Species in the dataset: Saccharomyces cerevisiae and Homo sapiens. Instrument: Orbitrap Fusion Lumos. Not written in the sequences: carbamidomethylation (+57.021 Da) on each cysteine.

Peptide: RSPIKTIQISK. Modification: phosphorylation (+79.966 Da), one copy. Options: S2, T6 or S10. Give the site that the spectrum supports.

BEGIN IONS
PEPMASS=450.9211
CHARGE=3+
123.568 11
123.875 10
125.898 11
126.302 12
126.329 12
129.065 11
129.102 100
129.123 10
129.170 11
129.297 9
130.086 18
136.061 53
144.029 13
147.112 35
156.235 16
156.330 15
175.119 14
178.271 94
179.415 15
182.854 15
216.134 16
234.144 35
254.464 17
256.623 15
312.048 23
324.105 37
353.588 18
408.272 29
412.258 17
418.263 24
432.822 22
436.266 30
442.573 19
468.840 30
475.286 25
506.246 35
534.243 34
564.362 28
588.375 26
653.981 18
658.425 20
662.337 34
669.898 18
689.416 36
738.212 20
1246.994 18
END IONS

b2 at 324.105, b5 at 662.337 and y6 at 689.416 can be explained by S2 but not by T6. The site that agrees with y2 at 234.144, b2 at 324.105 and y6 at 689.416 is S2 and not S10. The modification is on S2: RS(+79.97)PIKTIQISK.

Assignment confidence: 99%
Fragment annotation: 129.102 [y1-H2O]; 130.086 [y1-NH3]; 147.112 [y1]; 216.134 [y2-H2O]; 234.144 [y2]; 324.105 [b2]; 418.263 [p-H3PO4+++]; 436.266 [b4-H3PO4]; 475.286 [y4]; 506.246 [a4]; 534.243 [b4]; 564.362 [b5-H3PO4]; 588.375 [y5]; 662.337 [b5]; 689.416 [y6]